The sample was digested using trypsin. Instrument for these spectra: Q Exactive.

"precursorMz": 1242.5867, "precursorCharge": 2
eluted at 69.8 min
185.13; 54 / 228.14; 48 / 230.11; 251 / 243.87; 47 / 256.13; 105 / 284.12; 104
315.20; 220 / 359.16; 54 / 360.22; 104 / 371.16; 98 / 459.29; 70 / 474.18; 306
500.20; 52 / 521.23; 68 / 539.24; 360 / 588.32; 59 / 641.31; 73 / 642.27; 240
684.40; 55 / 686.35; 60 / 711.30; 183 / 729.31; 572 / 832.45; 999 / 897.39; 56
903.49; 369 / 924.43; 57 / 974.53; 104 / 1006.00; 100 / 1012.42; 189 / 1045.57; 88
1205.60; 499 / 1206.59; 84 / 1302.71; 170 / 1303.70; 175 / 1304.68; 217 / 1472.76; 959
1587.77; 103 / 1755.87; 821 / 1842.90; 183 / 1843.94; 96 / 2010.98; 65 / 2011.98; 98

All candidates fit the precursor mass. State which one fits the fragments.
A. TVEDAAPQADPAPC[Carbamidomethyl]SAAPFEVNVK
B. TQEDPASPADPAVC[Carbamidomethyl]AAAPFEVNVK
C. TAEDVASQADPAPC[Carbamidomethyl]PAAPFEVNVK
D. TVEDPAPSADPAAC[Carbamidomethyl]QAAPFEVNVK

TQEDPASPADPAVC[Carbamidomethyl]AAAPFEVNVK, candidate B.

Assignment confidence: high
Assignments: 360.22 = y(3); 459.29 = y(4); 588.32 = y(5); 832.45 = y(7); 903.49 = y(8); 974.53 = y(9); 1045.57 = y(10); 1205.60 = y(11); 1304.68 = y(12); 1472.76 = y(14); 1587.77 = y(15); 1755.87 = y(17); 1842.90 = y(18); 2010.98 = y(20); 1006.00 = y(20)(2+); 230.11 = b(2); 359.16 = b(3); 474.18 = b(4); 642.27 = b(6); 729.31 = b(7); 897.39 = b(9); 1012.42 = b(10); 711.30 = b(7)-H2O; 256.13 = int(PAS); 284.12 = int(DPA); 371.16 = int(DPAS); 539.24 = int(PASPAD); 686.35 = int(PFEVNV); 2011.98 = y(20) isotope